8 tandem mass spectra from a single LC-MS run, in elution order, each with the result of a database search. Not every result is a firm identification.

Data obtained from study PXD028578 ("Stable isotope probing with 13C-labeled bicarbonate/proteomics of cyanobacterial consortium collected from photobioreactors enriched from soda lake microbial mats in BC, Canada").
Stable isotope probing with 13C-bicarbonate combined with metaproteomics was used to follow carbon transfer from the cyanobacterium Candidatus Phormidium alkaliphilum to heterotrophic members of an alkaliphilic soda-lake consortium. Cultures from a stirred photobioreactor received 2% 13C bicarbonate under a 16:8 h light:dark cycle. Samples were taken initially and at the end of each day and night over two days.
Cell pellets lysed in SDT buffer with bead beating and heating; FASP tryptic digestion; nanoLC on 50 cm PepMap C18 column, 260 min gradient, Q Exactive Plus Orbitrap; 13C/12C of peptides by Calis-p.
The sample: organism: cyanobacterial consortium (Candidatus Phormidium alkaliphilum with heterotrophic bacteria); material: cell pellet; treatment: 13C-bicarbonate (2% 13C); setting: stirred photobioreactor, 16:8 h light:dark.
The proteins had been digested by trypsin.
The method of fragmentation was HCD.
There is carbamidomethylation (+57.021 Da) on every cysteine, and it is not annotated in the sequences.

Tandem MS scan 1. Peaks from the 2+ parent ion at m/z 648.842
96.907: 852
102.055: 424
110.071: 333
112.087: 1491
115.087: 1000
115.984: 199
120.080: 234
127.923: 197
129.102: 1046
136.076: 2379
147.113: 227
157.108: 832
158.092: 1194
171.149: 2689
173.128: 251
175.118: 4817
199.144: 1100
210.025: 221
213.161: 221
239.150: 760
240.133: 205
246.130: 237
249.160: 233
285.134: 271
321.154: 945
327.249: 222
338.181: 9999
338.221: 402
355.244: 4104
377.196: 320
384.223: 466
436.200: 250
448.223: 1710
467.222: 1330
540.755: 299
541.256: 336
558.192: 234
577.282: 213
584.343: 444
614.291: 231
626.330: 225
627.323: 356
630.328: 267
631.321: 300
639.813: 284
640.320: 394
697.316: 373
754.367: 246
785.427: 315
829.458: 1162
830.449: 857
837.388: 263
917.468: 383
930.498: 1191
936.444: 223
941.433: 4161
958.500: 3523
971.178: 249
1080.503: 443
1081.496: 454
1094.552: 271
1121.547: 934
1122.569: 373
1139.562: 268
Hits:
1) VVRPFTEEYR as its M+1 isotope (very high, 99%)
Theoretical neutral mass: 1294.6670 Da; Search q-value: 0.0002
Annotation: E immonium = 102.055, R-NH3 immonium = 112.087, F immonium = 120.080, Y immonium = 136.076, y1-H2O = 157.108, y1-NH3 = 158.092, a2 = 171.149, y1 = 175.118, b2 = 199.144, y2-NH3 = 321.154, a3 = 327.249, y2 = 338.181, b3-NH3 = 338.221, b3 = 355.244, y3 = 467.222, y8-NH3^2 = 540.755, y8-NH3^2 13C = 541.256, y5 = 697.316, b7 = 829.458, a8 = 930.498, y7 = 941.433, b8 = 958.500, y8-NH3 = 1080.503, b9 = 1121.547

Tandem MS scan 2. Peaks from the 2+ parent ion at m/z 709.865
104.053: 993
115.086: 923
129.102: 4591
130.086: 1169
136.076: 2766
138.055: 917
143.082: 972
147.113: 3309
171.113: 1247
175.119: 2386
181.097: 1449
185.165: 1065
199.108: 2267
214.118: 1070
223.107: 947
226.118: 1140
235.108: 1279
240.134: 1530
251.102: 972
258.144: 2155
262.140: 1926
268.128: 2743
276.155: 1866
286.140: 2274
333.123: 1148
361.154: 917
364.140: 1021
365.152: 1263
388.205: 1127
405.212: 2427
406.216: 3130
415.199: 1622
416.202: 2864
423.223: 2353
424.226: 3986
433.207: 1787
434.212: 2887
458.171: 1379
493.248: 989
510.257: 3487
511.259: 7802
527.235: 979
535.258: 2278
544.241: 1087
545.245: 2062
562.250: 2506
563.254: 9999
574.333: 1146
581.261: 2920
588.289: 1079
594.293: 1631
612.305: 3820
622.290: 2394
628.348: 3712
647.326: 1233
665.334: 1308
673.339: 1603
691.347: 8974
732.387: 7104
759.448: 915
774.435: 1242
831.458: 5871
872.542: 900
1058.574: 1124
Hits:
1) YSMYVKDGVIDK as its M+1 isotope (very low, 35%)
2) AAAM(ox)NIVPTSTGAAK (very low, 35%)
Different peptides fit this precursor.
Annotation under the best match: M immonium = 104.053, y1-H2O = 129.102, y1-NH3 = 130.086, Y immonium = 136.076, y1 = 147.113, a2 = 223.107, b2 = 251.102, y2 = 262.140, b3-H2O = 364.140, y7 = 774.435

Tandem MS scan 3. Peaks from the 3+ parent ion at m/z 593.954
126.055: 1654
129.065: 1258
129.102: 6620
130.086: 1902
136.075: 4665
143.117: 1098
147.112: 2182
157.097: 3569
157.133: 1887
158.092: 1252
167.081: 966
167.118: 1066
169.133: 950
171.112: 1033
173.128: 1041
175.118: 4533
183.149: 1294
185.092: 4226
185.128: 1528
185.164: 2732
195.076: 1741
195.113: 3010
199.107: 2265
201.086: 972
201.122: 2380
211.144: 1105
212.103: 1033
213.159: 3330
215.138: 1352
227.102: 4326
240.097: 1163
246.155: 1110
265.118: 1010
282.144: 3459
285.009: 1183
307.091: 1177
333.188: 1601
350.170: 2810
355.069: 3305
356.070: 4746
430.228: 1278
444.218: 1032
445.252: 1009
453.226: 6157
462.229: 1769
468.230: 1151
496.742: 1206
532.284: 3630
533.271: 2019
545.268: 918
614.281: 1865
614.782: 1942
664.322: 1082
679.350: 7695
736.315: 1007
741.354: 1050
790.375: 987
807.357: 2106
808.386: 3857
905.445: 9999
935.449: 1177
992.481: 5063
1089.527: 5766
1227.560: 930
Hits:
1) NPQ(deam)LVYEKAEEMAEK (low, 55%)
2) N(deam)PQLVYEKAEEMAEK (very low, 10%)
3) NPQLVYEKAEEMAEK as its M+1 isotope (very low, 10%)
The 1 Da shift has two readings: isotope or deamidation.
Annotation under the best match: y1-H2O = 129.102, y1-NH3 = 130.086, Y immonium = 136.075, y1 = 147.112, b2-NH3 = 195.076, b2 = 212.103, y8^2 = 468.230, y10^2 = 614.281, y10^2 13C = 614.782, y6 = 736.315, y7 = 807.357, y8 = 935.449, y10 = 1227.560

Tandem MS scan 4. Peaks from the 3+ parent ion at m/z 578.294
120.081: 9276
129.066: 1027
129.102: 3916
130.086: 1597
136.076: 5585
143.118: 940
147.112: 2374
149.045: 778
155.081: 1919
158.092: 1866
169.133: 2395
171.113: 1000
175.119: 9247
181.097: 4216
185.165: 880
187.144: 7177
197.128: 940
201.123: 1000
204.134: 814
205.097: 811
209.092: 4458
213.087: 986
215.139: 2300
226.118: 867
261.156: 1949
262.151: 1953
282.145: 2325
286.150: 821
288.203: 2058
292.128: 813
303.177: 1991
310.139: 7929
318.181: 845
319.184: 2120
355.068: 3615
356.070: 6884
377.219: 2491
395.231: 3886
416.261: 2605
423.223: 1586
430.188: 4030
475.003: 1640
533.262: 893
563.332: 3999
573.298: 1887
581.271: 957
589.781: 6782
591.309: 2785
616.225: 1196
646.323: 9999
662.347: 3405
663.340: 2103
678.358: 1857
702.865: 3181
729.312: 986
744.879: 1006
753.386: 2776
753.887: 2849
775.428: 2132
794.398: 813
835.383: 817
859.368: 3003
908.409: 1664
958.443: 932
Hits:
1) EPTLLNRDDDFIQR as its M+1 isotope (very high, 99%)
Theoretical neutral mass: 1730.8588 Da; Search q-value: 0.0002
Annotation: F immonium = 120.081, y1-NH3 = 158.092, y1 = 175.119, internal TL-CO = 187.144, internal TL-H2O = 197.128, b2-H2O = 209.092, internal TL = 215.139, y2-NH3 = 286.150, y2 = 303.177, b3-H2O = 310.139, y3 = 416.261, b4-H2O = 423.223, y4 = 563.332, y9-NH3^2 = 581.271, y9^2 = 589.781, y10^2 = 646.323, y5 = 678.358, y11^2 = 702.865, y12-NH3^2 = 744.879, y12^2 = 753.386, y12^2 13C = 753.887, y7 = 908.409

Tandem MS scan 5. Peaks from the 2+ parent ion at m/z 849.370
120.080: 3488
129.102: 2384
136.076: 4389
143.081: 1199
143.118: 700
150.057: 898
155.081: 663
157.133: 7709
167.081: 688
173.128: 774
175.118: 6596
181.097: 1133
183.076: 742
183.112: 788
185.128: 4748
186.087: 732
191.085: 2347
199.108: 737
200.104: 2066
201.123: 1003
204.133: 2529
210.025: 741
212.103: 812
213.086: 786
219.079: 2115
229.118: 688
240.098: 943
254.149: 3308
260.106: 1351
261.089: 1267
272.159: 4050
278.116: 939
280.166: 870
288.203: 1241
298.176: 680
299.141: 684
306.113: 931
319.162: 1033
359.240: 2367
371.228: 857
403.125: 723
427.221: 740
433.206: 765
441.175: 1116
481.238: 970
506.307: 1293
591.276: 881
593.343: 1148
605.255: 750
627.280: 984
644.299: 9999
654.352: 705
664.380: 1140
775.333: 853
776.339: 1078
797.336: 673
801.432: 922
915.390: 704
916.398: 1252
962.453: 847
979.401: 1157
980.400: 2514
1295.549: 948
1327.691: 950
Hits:
1) AISMSDLGM(ox)MPNNDGK as its M+1 isotope (high, 95%)
Theoretical neutral mass: 1695.7266 Da; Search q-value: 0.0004
Annotation: y1-H2O = 129.102, a2 = 157.133, b2 = 185.128, y2 = 204.133, b3-H2O = 254.149, b3 = 272.159, internal SMS = 306.113, y3 = 319.162, y4 = 433.206, b6 = 605.255, y6-NH3 = 627.280, y6 = 644.299, y7 = 775.333, y7 13C = 776.339, y9-CH4SO = 915.390, y9-CH4SO 13C = 916.398, y9 = 979.401, y9 13C = 980.400

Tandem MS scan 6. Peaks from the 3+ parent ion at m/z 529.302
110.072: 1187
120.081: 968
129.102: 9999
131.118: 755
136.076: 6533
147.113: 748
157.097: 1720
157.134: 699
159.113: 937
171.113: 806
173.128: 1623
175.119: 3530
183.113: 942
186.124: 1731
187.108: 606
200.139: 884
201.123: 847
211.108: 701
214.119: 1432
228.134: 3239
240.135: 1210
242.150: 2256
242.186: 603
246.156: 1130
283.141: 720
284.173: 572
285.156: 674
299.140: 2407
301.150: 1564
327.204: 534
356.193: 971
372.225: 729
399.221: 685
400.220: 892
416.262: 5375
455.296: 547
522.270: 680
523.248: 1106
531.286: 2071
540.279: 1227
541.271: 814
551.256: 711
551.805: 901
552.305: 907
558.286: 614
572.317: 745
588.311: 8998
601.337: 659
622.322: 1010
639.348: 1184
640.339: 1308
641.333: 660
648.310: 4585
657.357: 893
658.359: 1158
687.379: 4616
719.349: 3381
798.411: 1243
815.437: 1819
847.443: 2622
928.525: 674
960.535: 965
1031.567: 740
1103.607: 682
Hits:
1) GVLNVAAIKAPGFGDR as its M+1 isotope (very high, 99%)
Theoretical neutral mass: 1583.8784 Da; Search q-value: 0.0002
Annotation: F immonium = 120.081, a2 = 129.102, b2 = 157.097, y1 = 175.119, internal VAA = 242.150, a3 = 242.186, internal NVA = 285.156, internal VLN = 327.204, internal NVAA = 356.193, y5 = 551.256, y11^2 = 551.805, y11^2 13C = 552.305, y12^2 = 601.337, y6 = 648.310, y13^2 = 658.359, y7 = 719.349, y8 = 847.443, y9 = 960.535, y10 = 1031.567

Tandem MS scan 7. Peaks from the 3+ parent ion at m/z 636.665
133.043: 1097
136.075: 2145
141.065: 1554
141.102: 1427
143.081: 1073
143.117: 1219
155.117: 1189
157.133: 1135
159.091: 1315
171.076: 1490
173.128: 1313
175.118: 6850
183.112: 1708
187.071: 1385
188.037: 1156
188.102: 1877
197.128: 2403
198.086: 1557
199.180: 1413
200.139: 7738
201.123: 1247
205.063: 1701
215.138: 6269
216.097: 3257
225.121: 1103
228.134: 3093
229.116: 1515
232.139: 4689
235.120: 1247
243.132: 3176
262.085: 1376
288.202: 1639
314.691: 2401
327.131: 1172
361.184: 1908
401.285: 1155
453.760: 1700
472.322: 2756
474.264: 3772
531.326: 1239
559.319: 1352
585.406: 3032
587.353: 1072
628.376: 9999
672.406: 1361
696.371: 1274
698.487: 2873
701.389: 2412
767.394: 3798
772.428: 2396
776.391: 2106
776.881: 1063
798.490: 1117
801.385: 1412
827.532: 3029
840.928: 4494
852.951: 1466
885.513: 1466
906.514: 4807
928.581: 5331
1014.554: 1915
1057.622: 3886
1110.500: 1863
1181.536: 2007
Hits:
1) ELLCGEEGLPHLIVDGR as its M+1 isotope (moderate, 75%)
Annotation: C(cam) immonium = 133.043, y1 = 175.118, a2 = 215.138, b2-H2O = 225.121, y2 = 232.139, b2 = 243.132, y8^2 = 453.760, y5 = 559.319, y6 = 672.406, y13^2 = 696.371, y14^2 = 776.391, y8 = 906.514

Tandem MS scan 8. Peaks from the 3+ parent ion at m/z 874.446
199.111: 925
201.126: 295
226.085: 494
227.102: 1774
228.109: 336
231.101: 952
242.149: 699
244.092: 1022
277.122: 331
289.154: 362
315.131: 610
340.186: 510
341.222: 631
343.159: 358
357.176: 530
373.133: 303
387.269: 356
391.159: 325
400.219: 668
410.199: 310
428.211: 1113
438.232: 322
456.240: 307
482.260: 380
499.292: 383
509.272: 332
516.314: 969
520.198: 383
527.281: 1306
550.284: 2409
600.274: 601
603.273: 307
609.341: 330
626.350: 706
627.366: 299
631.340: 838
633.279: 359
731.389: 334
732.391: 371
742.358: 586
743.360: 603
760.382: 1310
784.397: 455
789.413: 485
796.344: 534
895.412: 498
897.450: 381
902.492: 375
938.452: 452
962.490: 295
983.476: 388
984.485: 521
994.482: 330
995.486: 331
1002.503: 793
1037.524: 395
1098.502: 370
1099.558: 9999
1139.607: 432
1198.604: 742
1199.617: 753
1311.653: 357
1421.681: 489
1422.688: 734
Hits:
1) ADAGLVVYLFENEVPEIEDEIVR as its M+2 isotope (high, 90%)
2) ADAGLVVYLFEN(deam)EVPEIEDEIVR as its M+1 isotope (very low, 5%)
The 1 Da shift has two readings: isotope or deamidation.
Theoretical neutral mass: 2618.3116 Da; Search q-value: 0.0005
Annotation under the best match: internal PE = 227.102, internal AGL = 242.149, internal EN = 244.092, b4 = 315.131, internal PEI = 340.186, internal NEV = 343.159, internal DAGL = 357.176, internal ENE = 373.133, y3 = 387.269, internal FEN = 391.159, a5 = 400.219, b5-H2O = 410.199, b5 = 428.211, y4-NH3 = 499.292, b6-H2O = 509.272, y4 = 516.314, internal FENE = 520.198, b6 = 527.281, y9^2 = 550.284, b7 = 626.350, y5 = 631.340, y6-NH3 = 743.360, y6 = 760.382, b8 = 789.413, b9 = 902.492, y8-H2O = 984.485, y8 = 1002.503, y9 = 1099.558, b13 = 1421.681, b13 13C = 1422.688